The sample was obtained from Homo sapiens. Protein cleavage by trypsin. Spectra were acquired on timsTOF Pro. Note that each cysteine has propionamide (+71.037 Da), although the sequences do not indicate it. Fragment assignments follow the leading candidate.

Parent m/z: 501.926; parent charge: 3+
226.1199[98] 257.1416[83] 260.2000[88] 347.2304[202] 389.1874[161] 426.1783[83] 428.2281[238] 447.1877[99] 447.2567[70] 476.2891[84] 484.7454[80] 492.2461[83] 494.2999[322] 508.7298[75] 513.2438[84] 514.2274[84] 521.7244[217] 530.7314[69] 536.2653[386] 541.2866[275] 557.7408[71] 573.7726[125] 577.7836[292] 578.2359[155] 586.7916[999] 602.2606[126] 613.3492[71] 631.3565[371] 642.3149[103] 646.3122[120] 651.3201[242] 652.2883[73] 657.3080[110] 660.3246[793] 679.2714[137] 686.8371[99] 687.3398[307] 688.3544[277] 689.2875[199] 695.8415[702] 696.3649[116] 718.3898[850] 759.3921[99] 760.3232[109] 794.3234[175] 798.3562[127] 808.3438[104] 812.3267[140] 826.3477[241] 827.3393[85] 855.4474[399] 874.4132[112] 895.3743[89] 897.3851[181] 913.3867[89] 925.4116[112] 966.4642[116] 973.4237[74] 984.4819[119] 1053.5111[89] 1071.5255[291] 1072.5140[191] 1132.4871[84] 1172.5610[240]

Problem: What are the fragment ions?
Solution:
m/z 586.7916: y10²⁺
m/z 718.3898: y6
m/z 660.3246: y11²⁺
m/z 695.8415: y12²⁺
m/z 855.4474: y7
m/z 536.2653: y9²⁺
m/z 631.3565: y5
m/z 494.2999: y4
m/z 577.7836: y10-H2O²⁺
m/z 1071.5255: y9
m/z 651.3201: y11-H2O²⁺
m/z 1172.5610: y10
m/z 428.2281: y7²⁺
m/z 347.2304: y3
m/z 984.4819: y8
m/z 686.8371: y12-H2O²⁺
m/z 1053.5111: y9-H2O
m/z 260.2000: y2
m/z 476.2891: y4-H2O
m/z 613.3492: y5-H2O

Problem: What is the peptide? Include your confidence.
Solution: IAFTSEHSHFSLK
Match confidence: 99%

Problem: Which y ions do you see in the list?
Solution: y2, y3, y4, y5, y6, y7, y8, y9, y10, y11 and y12.

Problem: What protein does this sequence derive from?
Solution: Glutamate decarboxylase 2 (GAD2, Q05329), residues 274 to 286.

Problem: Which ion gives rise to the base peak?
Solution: The peak at m/z 586.7916 is the ion y10²⁺, which here means the last 10 residues (TSEHSHFSLK), charge 2+.